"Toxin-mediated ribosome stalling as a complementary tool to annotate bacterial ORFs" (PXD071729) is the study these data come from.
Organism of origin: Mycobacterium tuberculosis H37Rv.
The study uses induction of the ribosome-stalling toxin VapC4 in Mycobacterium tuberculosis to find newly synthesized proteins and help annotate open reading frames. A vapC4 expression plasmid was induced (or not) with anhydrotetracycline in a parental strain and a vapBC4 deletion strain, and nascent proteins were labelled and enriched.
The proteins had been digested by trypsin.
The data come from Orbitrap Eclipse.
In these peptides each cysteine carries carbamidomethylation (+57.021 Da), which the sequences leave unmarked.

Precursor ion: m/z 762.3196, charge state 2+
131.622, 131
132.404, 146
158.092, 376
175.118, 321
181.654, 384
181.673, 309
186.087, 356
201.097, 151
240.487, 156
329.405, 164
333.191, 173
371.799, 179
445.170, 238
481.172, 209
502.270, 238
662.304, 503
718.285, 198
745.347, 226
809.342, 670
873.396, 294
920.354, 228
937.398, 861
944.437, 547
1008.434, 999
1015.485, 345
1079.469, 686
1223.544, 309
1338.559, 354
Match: NADGSAAQM(ox)CGNGVR
ID confidence: very high, 99%
Elemental formula: C56H94N22O24S2
Error: -0.4 ppm
Intensity explained: 72%
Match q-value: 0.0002
Species: Mycobacterium tuberculosis
Precursor neutral mass: 1522.625 Da
Order taken from the database: N1-A2, G4-S5, G11-V14
Fragment ions: {"a_2": 158.092, "y_1": 175.118, "b_2": 186.087, "b_5": 445.170, "y_5": 502.270, "y_6": 662.304, "y_7": 809.342, "y_8-CH4SO": 873.396, "y_8-NH3": 920.354, "y_8": 937.398, "y_9-CH4SO": 944.437, "y_9": 1008.434, "y_10": 1079.469, "y_12": 1223.544, "y_13": 1338.559}